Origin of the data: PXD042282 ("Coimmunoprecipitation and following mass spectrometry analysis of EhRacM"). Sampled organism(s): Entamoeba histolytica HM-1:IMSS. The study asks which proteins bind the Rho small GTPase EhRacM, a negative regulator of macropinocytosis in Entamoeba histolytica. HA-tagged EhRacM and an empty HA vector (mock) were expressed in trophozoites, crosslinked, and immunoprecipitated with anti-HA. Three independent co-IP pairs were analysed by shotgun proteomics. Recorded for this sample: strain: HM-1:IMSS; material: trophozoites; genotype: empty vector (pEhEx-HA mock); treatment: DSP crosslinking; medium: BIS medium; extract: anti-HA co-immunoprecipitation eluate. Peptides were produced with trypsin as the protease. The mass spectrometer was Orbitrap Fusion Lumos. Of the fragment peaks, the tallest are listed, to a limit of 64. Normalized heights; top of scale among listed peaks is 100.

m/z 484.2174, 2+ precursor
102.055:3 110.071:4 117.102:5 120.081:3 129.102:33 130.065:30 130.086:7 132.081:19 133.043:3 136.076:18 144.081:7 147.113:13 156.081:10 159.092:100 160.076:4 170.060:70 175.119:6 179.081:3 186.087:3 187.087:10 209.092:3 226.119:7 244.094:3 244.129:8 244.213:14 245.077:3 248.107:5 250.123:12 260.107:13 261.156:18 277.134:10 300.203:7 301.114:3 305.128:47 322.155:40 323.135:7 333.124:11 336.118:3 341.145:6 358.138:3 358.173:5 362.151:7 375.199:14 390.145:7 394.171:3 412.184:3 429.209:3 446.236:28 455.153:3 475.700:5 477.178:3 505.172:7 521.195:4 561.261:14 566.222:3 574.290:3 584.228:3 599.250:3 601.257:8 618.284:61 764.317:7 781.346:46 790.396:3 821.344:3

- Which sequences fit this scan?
  WYGDANNK
Match probability: 0.99
Not ruled out: none close

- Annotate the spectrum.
  129.102 y(1)-18, 130.086 y(1)-17, 136.076 immonium Y, 147.113 y(1), 159.092 immonium W, 186.087 AN internal, 244.094 GDA internal, 244.129 y(2)-17, 261.156 y(2), 301.114 DAN internal, 322.155 a(2), 336.118 YGD internal, 358.138 GDAN internal, 358.173 y(3)-17, 375.199 y(3), 429.209 y(4)-17, 446.236 y(4), 475.700 p-17(2+), 561.261 y(5), 601.257 y(6)-17, 618.284 y(6), 764.317 y(7)-17, 781.346 y(7)

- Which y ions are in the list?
  y1, y2, y3, y4, y5, y6 and y7.

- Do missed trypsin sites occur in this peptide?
  None present.

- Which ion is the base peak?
  For m/z 159.092, the assignment is immonium W: the immonium ion of tryptophan.